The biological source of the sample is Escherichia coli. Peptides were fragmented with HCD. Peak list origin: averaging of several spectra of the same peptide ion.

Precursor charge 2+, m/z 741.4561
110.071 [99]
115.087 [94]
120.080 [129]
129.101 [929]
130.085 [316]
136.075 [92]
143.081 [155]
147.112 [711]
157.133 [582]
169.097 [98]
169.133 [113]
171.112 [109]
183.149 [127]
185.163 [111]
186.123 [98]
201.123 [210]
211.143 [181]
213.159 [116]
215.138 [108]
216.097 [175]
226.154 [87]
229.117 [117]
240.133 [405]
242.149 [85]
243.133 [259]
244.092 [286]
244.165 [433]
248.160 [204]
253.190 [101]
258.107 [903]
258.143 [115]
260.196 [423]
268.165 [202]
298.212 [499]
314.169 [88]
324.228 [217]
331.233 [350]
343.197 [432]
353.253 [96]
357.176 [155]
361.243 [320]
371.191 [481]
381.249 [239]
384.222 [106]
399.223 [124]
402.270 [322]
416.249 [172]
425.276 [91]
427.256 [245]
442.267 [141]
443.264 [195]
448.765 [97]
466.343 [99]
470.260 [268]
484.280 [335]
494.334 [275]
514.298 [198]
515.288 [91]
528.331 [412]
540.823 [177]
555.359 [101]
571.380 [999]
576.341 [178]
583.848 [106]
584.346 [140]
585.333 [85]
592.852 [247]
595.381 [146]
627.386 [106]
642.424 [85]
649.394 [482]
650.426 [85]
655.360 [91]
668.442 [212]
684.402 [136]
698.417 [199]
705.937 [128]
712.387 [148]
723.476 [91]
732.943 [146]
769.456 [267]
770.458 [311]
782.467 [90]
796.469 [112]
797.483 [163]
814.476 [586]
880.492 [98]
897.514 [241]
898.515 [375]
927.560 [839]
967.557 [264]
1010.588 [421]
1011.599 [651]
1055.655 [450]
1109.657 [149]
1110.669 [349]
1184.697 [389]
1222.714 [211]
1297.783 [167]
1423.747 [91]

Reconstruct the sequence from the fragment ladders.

Given a precursor m/z of 741.4561 and a charge of 2+, the neutral mass equals 1480.898 Da.

y ladder as read from the C-terminus, with water plus a proton (19.018) as the base:
y1 147.112: +128.094 = K
y2 260.196: +113.084 = L/I
y3 331.233: +71.037 = A
y4 402.270: +71.037 = A
y? 814.476: +412.206 = a stretch of undetermined residues
y? 927.560: +113.084 = L/I
y? 1055.655: +128.095 = K
y? 1184.697: +129.042 = E
y? 1297.783: +113.086 = L/I
Final y -> MH+: 184.12 = a gap (could be A + L/I, in either order)

b series, read from the N-terminus, starting from a proton (1.007):
b? 298.212: +297.205 = a stretch of undetermined residues
b? 427.256: +129.044 = E
b? 967.557: +540.301 = a stretch of undetermined residues
b? 1222.714: +255.157 = a gap (could be R + V, in either order)
Between the last b ion and the whole peptide (MH+ - H2O): 241.18 = a gap (could be K + L/I, in either order)

The complement of y 814.476 lies 299.12 from b 967.557: a stretch of undetermined residues
The complement of y 402.270 lies 113.09 from b 967.557: L/I

Sequence with mass gaps: [gap 184.12]LEKL[gap 299.12]LAALK. Read L as L or I.

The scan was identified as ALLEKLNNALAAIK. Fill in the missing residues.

The gap of 184.12 is AL, calculated 184.121.
The gap of 299.12 is NNA, calculated 299.123.
Its calculated mass is 1480.898 Da, and the precursor gives 1480.898.

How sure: secure
Peak identities: 147.112 -> y1; 260.196 -> y2; 331.233 -> y3; 402.270 -> y4; 814.476 -> y8; 927.560 -> y9; 1055.655 -> y10; 528.331 -> y10²⁺; 1184.697 -> y11; 592.852 -> y11²⁺; 1297.783 -> y12; 649.394 -> y12²⁺; 705.937 -> y13²⁺; 298.212 -> b3; 427.256 -> b4; 448.765 -> b8²⁺; 967.557 -> b9; 484.280 -> b9²⁺; 540.823 -> b10²⁺; 576.341 -> b11²⁺; 1222.714 -> b12; 129.101 -> y1-H2O; 130.085 -> y1-NH3; 583.848 -> y11-H2O²⁺; 650.426 -> b6-H2O; 157.133 -> a2; 732.943 -> prec-NH3²⁺; 584.346 -> y11-H2O²⁺ 13C